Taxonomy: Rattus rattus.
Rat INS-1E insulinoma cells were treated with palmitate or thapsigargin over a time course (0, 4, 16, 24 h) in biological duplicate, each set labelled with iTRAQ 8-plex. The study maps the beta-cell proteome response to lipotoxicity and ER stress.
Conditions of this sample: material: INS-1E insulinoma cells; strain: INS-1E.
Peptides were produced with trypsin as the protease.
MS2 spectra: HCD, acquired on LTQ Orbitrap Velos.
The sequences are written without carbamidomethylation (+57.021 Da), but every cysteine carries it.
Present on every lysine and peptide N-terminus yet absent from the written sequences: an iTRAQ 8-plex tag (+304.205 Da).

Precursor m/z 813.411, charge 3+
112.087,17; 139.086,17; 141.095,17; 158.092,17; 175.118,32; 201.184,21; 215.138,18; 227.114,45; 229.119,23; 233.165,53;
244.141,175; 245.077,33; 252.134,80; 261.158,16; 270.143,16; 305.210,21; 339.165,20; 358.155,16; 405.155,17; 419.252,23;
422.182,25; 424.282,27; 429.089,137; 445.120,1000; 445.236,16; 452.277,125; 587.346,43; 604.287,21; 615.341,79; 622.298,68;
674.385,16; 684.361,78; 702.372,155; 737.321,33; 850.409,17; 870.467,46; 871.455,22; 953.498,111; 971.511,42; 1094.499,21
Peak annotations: 175.118 y1, 422.182 y3, 622.298 y5, 737.321 y6, 850.409 y7, 1094.499 y9, 604.287 y10^2, 452.277 b1, 615.341 b2, 702.372 b3, 870.467 b5, 971.511 b6, 158.092 y1-NH3, 244.141 y2-H2O, 405.155 y3-NH3, 684.361 b3-H2O, 953.498 b6-H2O, 424.282 a1, 587.346 a2, 674.385 a3, 215.138 TI internal, 229.119 ID internal, 233.165 IF-CO internal, 245.077 DE internal, 252.134 PAT-H2O internal, 261.158 IF internal, 270.143 PAT internal, 358.155 IDE internal, 112.087 immonium R-NH3, 305.210 intact tag
Possible sequences:
1. FYSPATIFIDEIDSICSR [99%]
Modifications: only the fixed ones; Matched intensity: 52%; From protein: Katanin p60 ATPase-containing subunit A1 (Katna1, Q6E0V2); Stretches of unproven order: P4-A5, I7-F8, D10-E11, S14-I15, C16-S17